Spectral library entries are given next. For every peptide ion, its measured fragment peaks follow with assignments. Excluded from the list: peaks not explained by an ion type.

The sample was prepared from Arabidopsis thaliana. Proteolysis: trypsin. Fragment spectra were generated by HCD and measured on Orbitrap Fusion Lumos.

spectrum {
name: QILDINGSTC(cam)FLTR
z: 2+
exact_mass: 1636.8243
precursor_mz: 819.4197
Ion m/z	int (%)	ion
175.1190	15	y1
201.1237	12	LD-28 internal
214.1554	67	a2
224.1398	16	b2-18
229.1187	23	LD internal
242.1505	31	b2
276.1671	9	y2
337.2242	9	b3-18
338.2086	14	b3-17
355.2349	7	b3
452.2519	28	b4-18
453.2375	22	b4-17
470.2635	14	b4
536.3209	7	y4
696.3525	9	y5
797.4008	14	y6
810.4170	29	precursor-18^2+
884.4348	14	y7
941.4545	50	y8
1038.4756	16	y9-17
1055.4984	100	y9
1168.5830	43	y10
1266.5876	6	y11-17
1283.6084	55	y11
1379.6615	6	y12-17
1396.6897	62	y12
}
Posterior probability: 99%